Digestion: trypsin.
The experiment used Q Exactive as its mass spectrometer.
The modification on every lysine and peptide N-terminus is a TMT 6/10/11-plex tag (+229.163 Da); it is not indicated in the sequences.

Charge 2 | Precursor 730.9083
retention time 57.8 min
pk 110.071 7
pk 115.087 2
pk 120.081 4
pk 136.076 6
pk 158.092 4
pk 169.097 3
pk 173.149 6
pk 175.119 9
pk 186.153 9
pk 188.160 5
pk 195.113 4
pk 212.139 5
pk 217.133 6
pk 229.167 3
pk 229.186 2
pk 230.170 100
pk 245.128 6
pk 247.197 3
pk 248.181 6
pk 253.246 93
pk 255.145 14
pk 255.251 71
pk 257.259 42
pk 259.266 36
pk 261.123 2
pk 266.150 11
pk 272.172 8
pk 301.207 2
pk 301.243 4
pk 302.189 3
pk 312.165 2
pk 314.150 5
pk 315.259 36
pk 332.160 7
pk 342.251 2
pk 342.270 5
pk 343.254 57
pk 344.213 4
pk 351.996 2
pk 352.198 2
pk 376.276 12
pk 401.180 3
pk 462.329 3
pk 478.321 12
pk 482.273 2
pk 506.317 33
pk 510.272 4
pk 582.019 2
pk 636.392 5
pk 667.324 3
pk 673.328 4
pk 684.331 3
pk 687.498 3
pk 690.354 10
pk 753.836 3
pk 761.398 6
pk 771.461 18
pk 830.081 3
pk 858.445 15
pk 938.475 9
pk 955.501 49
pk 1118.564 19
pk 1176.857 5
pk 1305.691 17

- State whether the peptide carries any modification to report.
  None.

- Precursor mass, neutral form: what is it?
  Using (m/z − 1.00728) × 2, the mass is 1459.802 Da.

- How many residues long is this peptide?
  11 amino acid residues.

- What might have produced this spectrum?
  LYPPAPFSSPR
Probability: 99%
Alternative assignments: -

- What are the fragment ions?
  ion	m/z
tag ion	230.170
b1	343.254
y9	955.501
a1	315.259
b2	506.317
y10	1118.564
b5	771.461
y8	858.445
y2-NH3	255.145
a2	478.321
int PPA	266.150
y6	690.354
y1	175.119
y9-NH3	938.475
y2	272.172
int PFS	332.160
imm(Y)	136.076
y7	761.398
int PFS-H2O	314.150
y6-NH3	673.328
y1-NH3	158.092
imm(F)	120.081
int PPAPF	510.272

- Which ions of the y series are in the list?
  y1, y2, y6, y7, y8, y9 and y10.